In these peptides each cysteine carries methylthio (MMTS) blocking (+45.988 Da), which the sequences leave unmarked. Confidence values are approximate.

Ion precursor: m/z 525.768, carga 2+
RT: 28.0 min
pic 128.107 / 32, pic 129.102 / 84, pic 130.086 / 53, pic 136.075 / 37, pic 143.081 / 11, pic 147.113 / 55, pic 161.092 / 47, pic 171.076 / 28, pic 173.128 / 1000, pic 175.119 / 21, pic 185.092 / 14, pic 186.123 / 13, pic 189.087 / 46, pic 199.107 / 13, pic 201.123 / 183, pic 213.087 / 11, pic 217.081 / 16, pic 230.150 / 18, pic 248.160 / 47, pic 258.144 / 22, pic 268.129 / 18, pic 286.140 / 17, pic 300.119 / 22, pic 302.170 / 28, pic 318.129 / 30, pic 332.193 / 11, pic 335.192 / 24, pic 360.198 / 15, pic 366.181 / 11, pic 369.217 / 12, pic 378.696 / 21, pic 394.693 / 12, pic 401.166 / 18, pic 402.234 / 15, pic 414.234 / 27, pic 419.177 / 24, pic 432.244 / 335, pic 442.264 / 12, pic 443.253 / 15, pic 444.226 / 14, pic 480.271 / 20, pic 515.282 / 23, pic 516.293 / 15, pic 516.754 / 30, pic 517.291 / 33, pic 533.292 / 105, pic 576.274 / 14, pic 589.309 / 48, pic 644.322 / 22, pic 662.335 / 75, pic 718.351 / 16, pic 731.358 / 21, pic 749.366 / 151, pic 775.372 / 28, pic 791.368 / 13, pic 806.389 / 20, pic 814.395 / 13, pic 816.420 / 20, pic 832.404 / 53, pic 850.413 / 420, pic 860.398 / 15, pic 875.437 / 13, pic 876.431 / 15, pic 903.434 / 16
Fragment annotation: {"147.113": "y1", "248.160": "y2", "335.192": "y3", "432.244": "y4", "533.292": "y5", "662.335": "y6", "749.366": "y7", "850.413": "y8", "201.123": "b2", "302.170": "b3", "129.102": "y1-18", "130.086": "y1-17", "230.150": "y2-18", "414.234": "y4-18", "515.282": "y5-18", "258.144": "y5-18^2+", "644.322": "y6-18", "731.358": "y7-18", "366.181": "y7-18^2+", "832.404": "y8-18", "173.128": "a2", "161.092": "internal TS-28", "171.076": "internal TS-18", "185.092": "internal PS", "189.087": "internal TS", "199.107": "internal TP", "217.081": "internal SE", "268.129": "internal TPS-18", "286.140": "internal TPS", "300.119": "internal TSE-18", "318.129": "internal TSE", "419.177": "internal TSET"}
Matches:
* SITSETPSTK | confident
Monoisotopic mass: 1049.5241 Da; Bond coverage: 8 of 9; Protein: Uncharacterized protein (AXG93_1823s1020, A0A176VWK6); Cleavage: one end was not made by the enzyme

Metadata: Source species: Marchantia polymorpha. Digestion enzyme: trypsin. Recorded with HCD fragmentation (instrument: Orbitrap Exploris 480).